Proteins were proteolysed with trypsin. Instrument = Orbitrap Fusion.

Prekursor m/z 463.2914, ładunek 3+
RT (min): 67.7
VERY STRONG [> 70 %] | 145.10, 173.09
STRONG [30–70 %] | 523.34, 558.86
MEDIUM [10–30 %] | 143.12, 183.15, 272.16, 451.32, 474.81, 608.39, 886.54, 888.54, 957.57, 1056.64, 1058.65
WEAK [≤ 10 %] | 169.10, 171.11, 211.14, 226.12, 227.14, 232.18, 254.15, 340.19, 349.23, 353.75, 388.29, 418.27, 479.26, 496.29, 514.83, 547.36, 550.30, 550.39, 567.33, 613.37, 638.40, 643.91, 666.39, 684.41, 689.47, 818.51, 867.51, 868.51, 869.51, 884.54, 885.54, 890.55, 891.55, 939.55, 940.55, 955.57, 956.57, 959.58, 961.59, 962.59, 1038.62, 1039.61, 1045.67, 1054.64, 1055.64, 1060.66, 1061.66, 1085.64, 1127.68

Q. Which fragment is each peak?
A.
y(1)	451.32
y(2)	550.39
y(3)^2	353.75
y(4)^2	418.27
y(5)^2	474.81
y(6)	1045.67
y(6)^2	523.34
y(7)^2	558.86
y(8)^2	608.39
y(9)^2	643.91
b(2)	173.09
b(3)	272.16
y(3)-17	689.47
y(4)-17	818.51
y(6)-17^2	514.83
b(3)-18	254.15
a(2)	145.10
AV-28 internal	143.12
AP internal	169.10
AV internal	171.11
PI-28 internal	183.15
PI internal	211.14
PIE internal	340.19
PIER internal	496.29

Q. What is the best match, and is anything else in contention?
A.
1) TAVAPIERVK[TMTpro]	0.99

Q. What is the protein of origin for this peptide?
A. ADP/ATP translocase 1 (Slc25a4, P48962), residues 24 to 33 (other genes whose proteins hold it: 2).